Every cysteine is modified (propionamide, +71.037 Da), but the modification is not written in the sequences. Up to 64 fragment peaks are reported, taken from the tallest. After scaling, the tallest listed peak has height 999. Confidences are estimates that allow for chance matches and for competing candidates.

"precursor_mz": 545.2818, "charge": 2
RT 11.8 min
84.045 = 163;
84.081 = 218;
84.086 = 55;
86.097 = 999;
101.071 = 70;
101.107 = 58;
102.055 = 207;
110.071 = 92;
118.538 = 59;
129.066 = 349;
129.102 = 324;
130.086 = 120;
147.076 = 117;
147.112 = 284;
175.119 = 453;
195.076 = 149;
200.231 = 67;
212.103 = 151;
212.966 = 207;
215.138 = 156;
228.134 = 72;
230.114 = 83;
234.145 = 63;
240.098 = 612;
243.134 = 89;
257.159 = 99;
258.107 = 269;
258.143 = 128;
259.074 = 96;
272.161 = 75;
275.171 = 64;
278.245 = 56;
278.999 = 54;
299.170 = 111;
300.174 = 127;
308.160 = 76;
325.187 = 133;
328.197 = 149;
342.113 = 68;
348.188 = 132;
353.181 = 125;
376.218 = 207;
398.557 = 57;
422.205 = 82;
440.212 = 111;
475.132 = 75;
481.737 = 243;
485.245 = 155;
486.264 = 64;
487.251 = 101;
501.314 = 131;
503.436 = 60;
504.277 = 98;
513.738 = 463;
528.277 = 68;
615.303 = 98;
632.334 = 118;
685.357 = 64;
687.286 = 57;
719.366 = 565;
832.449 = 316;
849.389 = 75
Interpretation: EQLSQQTQK, probability 99%
Modifications: none
Molecular formula: C44H76N14O18
Share of listed intensity explained: 55%
Backbone bonds with an ion: 7 of 8
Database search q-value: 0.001
From protein: Uveal autoantigen with coiled-coil domains and ankyrin repeats protein (UACA, Q8HYY4)
Marked peaks:
84.045 = 163 imm E-18;
84.081 = 218 imm K-17;
84.086 = 55 ?;
86.097 = 999 imm L/I;
101.071 = 70 imm Q;
101.107 = 58 imm K;
102.055 = 207 a1;
110.071 = 92 ?;
118.538 = 59 ?;
129.066 = 349 ?;
129.102 = 324 y1-18;
130.086 = 120 y1-17;
147.076 = 117 ?;
147.112 = 284 y1;
175.119 = 453 ?;
195.076 = 149 ?;
200.231 = 67 ?;
212.103 = 151 ?;
212.966 = 207 ?;
215.138 = 156 ?;
228.134 = 72 ?;
230.114 = 83 a2;
234.145 = 63 ?;
240.098 = 612 b2-18;
243.134 = 89 ?;
257.159 = 99 y2-18;
258.107 = 269 b2;
258.143 = 128 y2-17;
259.074 = 96 ?;
272.161 = 75 ?;
275.171 = 64 y2;
278.245 = 56 ?;
278.999 = 54 ?;
299.170 = 111 ?;
300.174 = 127 ?;
308.160 = 76 y5-17^2+;
325.187 = 133 ?;
328.197 = 149 ?;
342.113 = 68 ?;
348.188 = 132 ?;
353.181 = 125 b3-18;
376.218 = 207 y3;
398.557 = 57 ?;
422.205 = 82 ?;
440.212 = 111 b4-18;
475.132 = 75 ?;
481.737 = 243 ?;
485.245 = 155 ?;
486.264 = 64 y4-18;
487.251 = 101 y4-17;
501.314 = 131 ?;
503.436 = 60 ?;
504.277 = 98 y4;
513.738 = 463 ?;
528.277 = 68 ?;
615.303 = 98 y5-17;
632.334 = 118 y5;
685.357 = 64 ?;
687.286 = 57 ?;
719.366 = 565 y6;
832.449 = 316 y7;
849.389 = 75 ?

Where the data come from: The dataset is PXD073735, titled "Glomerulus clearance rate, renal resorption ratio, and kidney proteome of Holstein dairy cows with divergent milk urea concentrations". Species sampled: Bos taurus. The peptides result from digestion with trypsin. Mass spectrometer used: Q Exactive HF.